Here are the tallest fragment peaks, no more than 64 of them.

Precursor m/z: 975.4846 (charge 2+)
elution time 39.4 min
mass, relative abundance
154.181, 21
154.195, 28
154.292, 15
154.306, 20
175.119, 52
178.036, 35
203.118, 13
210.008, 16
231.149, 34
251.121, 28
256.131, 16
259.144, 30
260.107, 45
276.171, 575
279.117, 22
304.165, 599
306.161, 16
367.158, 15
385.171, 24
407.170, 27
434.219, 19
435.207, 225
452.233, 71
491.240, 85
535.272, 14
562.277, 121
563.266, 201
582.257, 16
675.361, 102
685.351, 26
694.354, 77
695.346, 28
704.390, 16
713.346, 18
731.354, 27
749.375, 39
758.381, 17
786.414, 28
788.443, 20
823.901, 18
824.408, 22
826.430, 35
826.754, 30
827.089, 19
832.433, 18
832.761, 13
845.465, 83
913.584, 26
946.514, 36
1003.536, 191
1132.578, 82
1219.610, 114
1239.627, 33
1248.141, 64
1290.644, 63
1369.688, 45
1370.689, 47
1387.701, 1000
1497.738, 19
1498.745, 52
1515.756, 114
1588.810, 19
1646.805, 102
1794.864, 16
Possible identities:
1. [+57.0215]-VFMQPASEGTGIIAGGAMR (confidence 0.70)
Observed mass: 1948.955 Da
Identified fragments: 175.12 is y1, 306.16 is y2, 434.22 is y4, 491.24 is y5, 562.28 is y6, 675.36 is y7, 788.44 is y8, 845.47 is y9, 946.51 is y10, 1003.54 is y11, 1132.58 is y12, 1219.61 is y13, 1290.64 is y14, 1387.70 is y15, 694.35 is y15^2+, 1515.76 is y16, 758.38 is y16^2+, 1646.81 is y17, 823.90 is y17^2+, 304.17 is b2, 435.21 is b3, 563.27 is b4, 731.35 is b6, 1369.69 is y15-H2O, 685.35 is y15-H2O^2+, 1497.74 is y16-H2O, 749.38 is y16-H2O^2+, 713.35 is b6-H2O, 1370.69 is b13-H2O, 1498.75 is b15-H2O, 276.17 is a2, 535.27 is a4, 251.12 is int FM-CO, 256.13 is int PAS, 260.11 is int MQ, 279.12 is int FM, 385.17 is int PASE, 824.41 is y17^2+ M+1

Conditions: The sample: method: data-dependent acquisition. Digested with trypsin. Acquired with HCD fragmentation.